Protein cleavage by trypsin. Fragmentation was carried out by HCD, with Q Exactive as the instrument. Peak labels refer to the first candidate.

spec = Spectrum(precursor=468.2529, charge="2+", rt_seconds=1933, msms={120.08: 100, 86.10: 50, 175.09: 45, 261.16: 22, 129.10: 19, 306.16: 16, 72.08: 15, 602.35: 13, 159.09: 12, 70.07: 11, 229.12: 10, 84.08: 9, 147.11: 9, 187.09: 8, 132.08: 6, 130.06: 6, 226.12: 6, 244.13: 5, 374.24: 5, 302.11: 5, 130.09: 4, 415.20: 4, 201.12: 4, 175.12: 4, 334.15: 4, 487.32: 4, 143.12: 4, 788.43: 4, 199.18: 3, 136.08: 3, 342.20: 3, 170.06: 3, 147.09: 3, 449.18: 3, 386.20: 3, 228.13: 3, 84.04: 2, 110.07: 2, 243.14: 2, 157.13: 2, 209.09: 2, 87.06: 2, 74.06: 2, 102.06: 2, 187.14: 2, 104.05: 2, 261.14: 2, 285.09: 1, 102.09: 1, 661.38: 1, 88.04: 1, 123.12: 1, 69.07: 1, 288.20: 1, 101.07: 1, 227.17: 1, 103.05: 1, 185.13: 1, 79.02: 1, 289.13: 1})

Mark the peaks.
120.08 = immonium F; 86.10 = immonium L/I; 261.16 = y2; 129.10 = y1-H2O; 306.16 = a2; 602.35 = y5; 159.09 = immonium W; 229.12 = internal-DL; 84.08 = immonium K-NH3; 147.11 = y1; 244.13 = y2-NH3; 374.24 = y3; 302.11 = internal-WD; 130.09 = y1-NH3; 415.20 = internal-WDL; 201.12 = internal-DL-CO; 334.15 = b2; 487.32 = y4; 788.43 = y6; 199.18 = internal-LI-CO; 342.20 = internal-DLI; 449.18 = b3; 386.20 = y6-NH3++; 228.13 = internal-IN; 243.14 = y2-H2O; 87.06 = immonium N; 88.04 = immonium D; 227.17 = internal-LI

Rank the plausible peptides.
FWDLINK (prob. 99%)

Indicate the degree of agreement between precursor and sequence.
Calculated m/z 468.2529 implies an error of 0.0 ppm.